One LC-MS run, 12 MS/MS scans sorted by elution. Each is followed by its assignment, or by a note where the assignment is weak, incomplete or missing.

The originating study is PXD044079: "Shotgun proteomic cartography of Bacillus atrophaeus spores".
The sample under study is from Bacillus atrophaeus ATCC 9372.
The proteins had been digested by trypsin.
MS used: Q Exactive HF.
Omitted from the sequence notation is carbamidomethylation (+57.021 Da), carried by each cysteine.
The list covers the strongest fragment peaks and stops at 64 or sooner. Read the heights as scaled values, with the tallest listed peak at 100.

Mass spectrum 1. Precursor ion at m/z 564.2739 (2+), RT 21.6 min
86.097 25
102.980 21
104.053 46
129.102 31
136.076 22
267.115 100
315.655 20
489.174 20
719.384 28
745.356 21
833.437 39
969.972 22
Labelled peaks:
y6 719.38
y7 833.44
y1-H2O 129.10
a2 267.12
Imm-L/I 86.10
Imm-M 104.05
Imm-Y 136.08
Sequence: MYNSDIKEK 90%
Mods: none
Elemental formula: C48H78N12O17S
Bond coverage: 2 of 8
Protein match: Integrase phage SPbeta (BATR1942_07680, A0ABN3Z8P0)
Residues whose order the peaks leave open: M1-Y2, S4-K9

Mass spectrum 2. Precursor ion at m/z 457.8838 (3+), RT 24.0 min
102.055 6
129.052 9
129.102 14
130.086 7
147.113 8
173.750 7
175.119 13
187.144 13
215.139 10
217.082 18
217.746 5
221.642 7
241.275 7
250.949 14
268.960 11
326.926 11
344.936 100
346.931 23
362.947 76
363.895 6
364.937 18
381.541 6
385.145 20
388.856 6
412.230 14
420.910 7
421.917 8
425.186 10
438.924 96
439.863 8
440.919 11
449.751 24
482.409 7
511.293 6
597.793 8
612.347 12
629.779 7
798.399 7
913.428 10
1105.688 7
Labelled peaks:
y1 147.11
y4 412.23
y5 511.29
y6 612.35
y8 798.40
y9 913.43
y12(2+) 629.78
b2 215.14
y1-H2O 129.10
y1-NH3 130.09
a2 187.14
Imm-E 102.06
Sequence: ITDEDGETVAGHK 90%
Mods: none
Elemental formula: C56H90N16O24
Bond coverage: 8 of 12
Protein match: Penicillin-binding protein 1 (BATR1942_02680, A0ABN3Z7L4)
Residues whose order the peaks leave open: D3-E4, G6-E7, A10-H12

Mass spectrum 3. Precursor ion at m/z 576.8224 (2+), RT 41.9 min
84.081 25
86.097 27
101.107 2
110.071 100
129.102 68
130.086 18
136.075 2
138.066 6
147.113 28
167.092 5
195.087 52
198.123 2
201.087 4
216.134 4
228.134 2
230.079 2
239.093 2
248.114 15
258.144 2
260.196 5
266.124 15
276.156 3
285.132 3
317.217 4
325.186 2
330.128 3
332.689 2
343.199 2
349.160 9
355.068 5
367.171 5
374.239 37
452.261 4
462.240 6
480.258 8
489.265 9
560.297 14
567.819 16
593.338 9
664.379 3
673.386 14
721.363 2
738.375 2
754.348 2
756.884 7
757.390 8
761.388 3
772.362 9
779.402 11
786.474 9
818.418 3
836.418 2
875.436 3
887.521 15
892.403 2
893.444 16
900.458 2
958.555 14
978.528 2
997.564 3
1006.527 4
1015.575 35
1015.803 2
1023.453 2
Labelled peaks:
y1 147.11
y2 260.20
y3 317.22
y4 374.24
y5 489.27
y6 560.30
y7 673.39
y8 786.47
y9 887.52
y10 958.56
y11 1015.58
b2 195.09
b3 266.12
b4 367.17
b5 480.26
b6 593.34
b7 664.38
b7(2+) 332.69
b8 779.40
b9 836.42
b10 893.44
b11 1006.53
y1-H2O 129.10
y1-NH3 130.09
y11-H2O 997.56
b3-H2O 248.11
b4-H2O 349.16
b5-H2O 462.24
b8-H2O 761.39
b9-H2O 818.42
b10-H2O 875.44
a2 167.09
a5 452.26
a11 978.53
parent-H2O(2+) 567.82
internal GGI 228.13
internal DGG 230.08
internal GATI 343.20
Imm-K-NH3 84.08
Imm-L/I 86.10
Imm-K 101.11
Imm-H 110.07
Sequence: HGATIIADGGIK 99%
Mods: none
Elemental formula: C50H85N15O16
Bond coverage: 11 of 11
Protein match: Inosine-5'-monophosphate dehydrogenase (guaB, A0ABM5M3C1)
Residues whose order the peaks leave open: none

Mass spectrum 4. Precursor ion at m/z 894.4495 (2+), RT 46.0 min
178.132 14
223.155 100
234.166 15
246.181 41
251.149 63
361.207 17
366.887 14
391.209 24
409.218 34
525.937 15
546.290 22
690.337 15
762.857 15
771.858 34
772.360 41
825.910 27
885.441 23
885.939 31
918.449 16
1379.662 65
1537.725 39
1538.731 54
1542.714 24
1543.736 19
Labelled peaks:
y2 246.18
y3 361.21
y5 546.29
y12 1379.66
y12(2+) 690.34
y14 1537.73
y15(2+) 825.91
b2 251.15
b4 409.22
b7 772.36
b14 1542.71
b14(2+) 771.86
b4-H2O 391.21
b14-H2O(2+) 762.86
a2 223.16
parent-H2O(2+) 885.44
parent-NH3(2+) 885.94
y14 M+1 1538.73
Sequence: HIGTPHEVLEEGQDVK 90%
Mods: none
Elemental formula: C77H122N22O27
Bond coverage: 7 of 15
Protein match: 30S ribosomal protein S1 (rpsA, A0ABN3ZBF6)
Residues whose order the peaks leave open: G3-T4, P5-E7, V8-E11, G12-Q13, V15-K16

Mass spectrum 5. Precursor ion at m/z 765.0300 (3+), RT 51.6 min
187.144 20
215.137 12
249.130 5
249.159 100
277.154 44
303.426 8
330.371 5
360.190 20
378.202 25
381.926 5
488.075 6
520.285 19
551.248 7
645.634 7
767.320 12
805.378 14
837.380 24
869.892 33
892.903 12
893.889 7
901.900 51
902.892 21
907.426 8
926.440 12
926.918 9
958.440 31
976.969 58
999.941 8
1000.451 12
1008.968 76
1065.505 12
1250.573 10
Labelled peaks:
y4 551.25
y6 767.32
y14(2+) 837.38
y15(2+) 901.90
y16(2+) 958.44
y17(2+) 1008.97
y18(2+) 1065.51
b2 277.15
b3 378.20
y14-CH4SO(2+) 805.38
y15-H2O(2+) 892.90
y16-CH4SO(2+) 926.44
y17-CH4SO(2+) 976.97
b3-H2O 360.19
a2 249.16
internal LT-CO 187.14
internal LT 215.14
Sequence: YLTIEAQGIREHDSEM[Oxidation]QEK 90%
Mods: oxidation on M16
Elemental formula: C96H153N27O36S
Bond coverage: 7 of 18
Protein match: Germination protease (gpr, A0ABM5LZ34)
Residues whose order the peaks leave open: A6-D13, S14-E15, M16-K19

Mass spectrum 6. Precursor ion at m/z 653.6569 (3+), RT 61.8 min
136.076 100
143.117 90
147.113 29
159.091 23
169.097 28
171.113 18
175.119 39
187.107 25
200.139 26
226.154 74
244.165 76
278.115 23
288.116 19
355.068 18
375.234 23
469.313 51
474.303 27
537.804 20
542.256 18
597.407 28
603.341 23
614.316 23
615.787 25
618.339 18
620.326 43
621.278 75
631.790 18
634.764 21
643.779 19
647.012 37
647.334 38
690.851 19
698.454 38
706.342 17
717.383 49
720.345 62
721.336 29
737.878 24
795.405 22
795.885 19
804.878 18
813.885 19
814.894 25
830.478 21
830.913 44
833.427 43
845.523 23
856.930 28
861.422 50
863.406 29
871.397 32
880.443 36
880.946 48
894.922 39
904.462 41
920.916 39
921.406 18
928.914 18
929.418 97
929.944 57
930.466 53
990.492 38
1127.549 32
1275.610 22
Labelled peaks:
y1 147.11
y5 618.34
y7 861.42
y11(2+) 690.85
y14(2+) 894.92
b2 171.11
y13-NH3(2+) 804.88
a2 143.12
Imm-Y 136.08
Sequence: AVYNMKDYINEDEVKK 90%
Mods: none
Elemental formula: C86H135N21O29S
Bond coverage: 5 of 15
Protein match: Integrase phage SPbeta (BATR1942_07680, A0ABN3Z8P0)
Residues whose order the peaks leave open: A1-V2, Y3-M5, K6-I9, N10-E11, D12-K15
Likely interfering peptide: VDDTNHFHCLNEVSIR/3 at m/z 652.64, with y1 175.12, y3 375.23, y4 474.30, y5 603.34, y6 717.38

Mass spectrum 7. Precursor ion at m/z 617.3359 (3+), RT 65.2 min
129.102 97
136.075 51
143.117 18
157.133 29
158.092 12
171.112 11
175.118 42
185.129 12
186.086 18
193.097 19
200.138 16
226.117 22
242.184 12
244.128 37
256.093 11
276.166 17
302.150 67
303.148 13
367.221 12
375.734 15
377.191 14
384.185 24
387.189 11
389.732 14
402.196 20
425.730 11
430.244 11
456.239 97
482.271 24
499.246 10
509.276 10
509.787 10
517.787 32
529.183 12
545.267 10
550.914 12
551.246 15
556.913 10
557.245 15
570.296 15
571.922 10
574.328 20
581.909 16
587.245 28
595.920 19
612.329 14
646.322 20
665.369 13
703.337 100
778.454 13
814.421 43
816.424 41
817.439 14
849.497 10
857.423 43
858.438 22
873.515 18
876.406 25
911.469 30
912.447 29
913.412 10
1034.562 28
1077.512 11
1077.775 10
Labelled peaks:
y2 302.15
y3 430.24
y4 545.27
y5 646.32
y6 703.34
y7 816.42
b2 242.18
b6 665.37
b7 778.45
b7(2+) 389.73
b8 849.50
b9(2+) 482.27
b10 1034.56
b10(2+) 517.79
b11(2+) 574.33
b10-NH3(2+) 509.28
internal LGTD 387.19
internal GTDK 402.20
Sequence: LKHSQALANALGTDKPW 99%
Mods: none
Elemental formula: C83H132N24O24
Bond coverage: 11 of 16
Protein match: YkhA (BATR1942_04200, A0ABN3Z8I7)
Residues whose order the peaks leave open: L1-K2, H3-A6, P16-W17

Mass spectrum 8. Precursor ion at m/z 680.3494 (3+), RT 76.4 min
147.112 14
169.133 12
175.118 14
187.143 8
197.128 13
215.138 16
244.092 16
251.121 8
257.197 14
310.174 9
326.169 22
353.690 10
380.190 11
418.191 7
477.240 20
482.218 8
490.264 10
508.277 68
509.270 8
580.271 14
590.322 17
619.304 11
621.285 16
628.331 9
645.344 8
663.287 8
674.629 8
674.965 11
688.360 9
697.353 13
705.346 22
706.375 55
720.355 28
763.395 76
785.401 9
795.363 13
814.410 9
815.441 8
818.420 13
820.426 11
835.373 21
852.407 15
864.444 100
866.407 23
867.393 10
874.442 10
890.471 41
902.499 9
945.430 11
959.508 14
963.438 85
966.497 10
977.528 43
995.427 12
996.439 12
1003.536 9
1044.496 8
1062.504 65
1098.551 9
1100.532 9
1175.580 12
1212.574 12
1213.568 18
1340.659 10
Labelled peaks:
y1 147.11
y2 310.17
y4 508.28
y6 706.38
y6(2+) 353.69
y7 763.40
y8 864.44
y9 977.53
b5 621.29
b6 720.36
b7 835.37
b7(2+) 418.19
b8 963.44
b8(2+) 482.22
b9 1062.50
b10 1175.58
y4-H2O 490.26
y6-H2O 688.36
y9-H2O 959.51
b8-H2O 945.43
b9-H2O 1044.50
internal LT-CO 187.14
internal LT-H2O 197.13
internal LT 215.14
internal DQ 244.09
Sequence: KAYEEVDQVLTGPTPTYK 99%
Mods: none
Elemental formula: C92H143N21O31
Bond coverage: 11 of 17
Protein match: Bifunctional cytochrome P450/NADPH--P450 reductase (BATR1942_01195, A0ABN3Z921)
Residues whose order the peaks leave open: K1-E5, P13-T14, P15-T16

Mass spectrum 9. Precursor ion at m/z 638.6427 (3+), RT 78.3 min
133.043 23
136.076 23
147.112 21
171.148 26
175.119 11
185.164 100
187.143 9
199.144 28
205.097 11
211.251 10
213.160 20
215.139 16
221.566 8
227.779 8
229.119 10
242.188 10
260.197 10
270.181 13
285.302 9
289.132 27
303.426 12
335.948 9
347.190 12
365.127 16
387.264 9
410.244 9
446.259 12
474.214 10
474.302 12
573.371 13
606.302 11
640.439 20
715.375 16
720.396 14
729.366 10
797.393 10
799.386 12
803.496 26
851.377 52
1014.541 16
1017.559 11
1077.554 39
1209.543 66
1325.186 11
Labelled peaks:
y1 147.11
y3 347.19
y4 446.26
y10 1209.54
y14(2+) 851.38
b2 213.16
b3 270.18
a2 185.16
a3 242.19
internal GF 205.10
internal CK 289.13
internal GFC 365.13
Imm-C(cam) 133.04
Imm-Y 136.08
Sequence: VIGFCKPEQMYDVAEK 90%
Mods: only the fixed ones
Elemental formula: C85H132N20O26S2
Bond coverage: 6 of 15
Protein match: Sulfite reductase [NADPH] hemoprotein beta-component (cysI, A0ABM5M115)
Residues whose order the peaks leave open: V1-I2, F4-K6, P7-D12, A14-E15

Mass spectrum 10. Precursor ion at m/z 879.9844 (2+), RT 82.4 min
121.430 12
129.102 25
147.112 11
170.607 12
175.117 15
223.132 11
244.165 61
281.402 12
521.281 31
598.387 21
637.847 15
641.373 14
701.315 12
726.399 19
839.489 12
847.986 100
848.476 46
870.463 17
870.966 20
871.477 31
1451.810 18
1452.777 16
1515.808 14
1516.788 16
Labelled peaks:
y1 147.11
y2 244.17
b5 641.37
b12 1515.81
y1-H2O 129.10
b12-CH4SO 1451.81
parent-CH4SO(2+) 847.99
parent-H2O(2+) 870.97
parent-NH3(2+) 871.48
Sequence: KRNEILQLMM[Oxidation]IEPK 30%; or KRNEILQLM[Oxidation]MIEPK 30%
The peaks do not settle the modification site.

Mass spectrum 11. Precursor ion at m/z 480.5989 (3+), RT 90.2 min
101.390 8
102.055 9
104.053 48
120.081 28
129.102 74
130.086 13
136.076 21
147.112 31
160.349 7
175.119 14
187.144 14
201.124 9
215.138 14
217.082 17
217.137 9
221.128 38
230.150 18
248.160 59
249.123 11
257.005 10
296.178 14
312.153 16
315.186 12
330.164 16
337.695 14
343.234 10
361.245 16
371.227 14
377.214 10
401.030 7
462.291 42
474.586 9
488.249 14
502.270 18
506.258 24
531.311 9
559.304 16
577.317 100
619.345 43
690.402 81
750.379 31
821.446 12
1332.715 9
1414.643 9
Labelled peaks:
y1 147.11
y2 248.16
y3 361.25
y4 462.29
y5 577.32
y6 690.40
y7 821.45
b2 249.12
b3 377.21
b4 506.26
b5 619.35
b6 750.38
y1-H2O 129.10
y1-NH3 130.09
y2-H2O 230.15
y3-H2O 343.23
y5-H2O 559.30
b4-H2O 488.25
a2 221.13
parent-H2O(3+) 474.59
internal TL-CO 187.14
internal TL 215.14
internal DT 217.08
internal IDT-H2O 312.15
internal IDT 330.16
internal KEI 371.23
internal KEIM 502.27
Imm-E 102.06
Imm-M 104.05
Imm-F 120.08
Sequence: TFKEIMIDTLTK 99%
Mods: none
Elemental formula: C65H110N14O20S
Bond coverage: 10 of 11
Protein match: cysteine desulfurase (BATR1942_11480, A0ABN3ZG14)
Residues whose order the peaks leave open: T1-F2

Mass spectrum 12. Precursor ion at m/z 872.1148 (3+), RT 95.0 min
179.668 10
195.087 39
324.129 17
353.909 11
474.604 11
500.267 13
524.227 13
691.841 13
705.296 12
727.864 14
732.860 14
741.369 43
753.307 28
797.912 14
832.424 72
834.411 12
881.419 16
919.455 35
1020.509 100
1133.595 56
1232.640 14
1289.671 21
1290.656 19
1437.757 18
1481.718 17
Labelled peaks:
y7 832.42
y8 919.46
y9 1020.51
y10 1133.60
y11 1232.64
y12 1289.67
b2 195.09
b3 324.13
b7 753.31
b8 881.42
b13(2+) 691.84
b14 1481.72
b14(2+) 741.37
b15(2+) 797.91
b14-NH3(2+) 732.86
Sequence: GHEAQTEKPSLFGVITSPGVQFER 90%
Mods: none
Elemental formula: C116H180N32O37
Bond coverage: 10 of 23
Protein match: Permease (BATR1942_04935, A0ABM5LVQ6)
Residues whose order the peaks leave open: G1-H2, A4-E7, P9-F12, P18-R24